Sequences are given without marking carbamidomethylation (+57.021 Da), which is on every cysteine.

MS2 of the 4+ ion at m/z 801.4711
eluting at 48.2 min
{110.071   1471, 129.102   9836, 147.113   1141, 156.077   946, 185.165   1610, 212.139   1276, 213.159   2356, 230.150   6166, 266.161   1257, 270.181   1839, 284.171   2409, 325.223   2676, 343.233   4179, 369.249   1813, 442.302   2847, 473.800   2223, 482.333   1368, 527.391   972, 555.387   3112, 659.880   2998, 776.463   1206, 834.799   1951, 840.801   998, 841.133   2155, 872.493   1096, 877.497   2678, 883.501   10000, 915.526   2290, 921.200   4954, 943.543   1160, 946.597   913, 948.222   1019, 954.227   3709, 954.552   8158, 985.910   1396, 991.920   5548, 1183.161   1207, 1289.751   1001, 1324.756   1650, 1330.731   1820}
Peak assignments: 147.113 -> y1, 284.171 -> y2, 946.597 -> y8, 473.800 -> y8^2, 659.880 -> y12^2, 1324.756 -> y24^2, 883.501 -> y24^3, 921.200 -> y25^3, 954.227 -> y26^3, 991.920 -> y27^3, 230.150 -> b2, 343.233 -> b3, 442.302 -> b4, 555.387 -> b5, 129.102 -> y1-18, 266.161 -> y2-18, 212.139 -> b2-18, 325.223 -> b3-18, 527.391 -> a5, 185.165 -> int. LV-28, 213.159 -> int. LV, 110.071 -> immonium H
Top hit: TKLVLPSLISSRIYVVDVGSEPRAPKLHK (0.90)
Theoretical neutral mass: 3201.8602 Da; Explained intensity: 68%; Bonds covered: 8 of 28; Source protein: Methanethiol oxidase (SELENBP1, Q13228); Protein's organism: Homo sapiens

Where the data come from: Sample from Homo sapiens. Digested with trypsin. Fragmentation by HCD.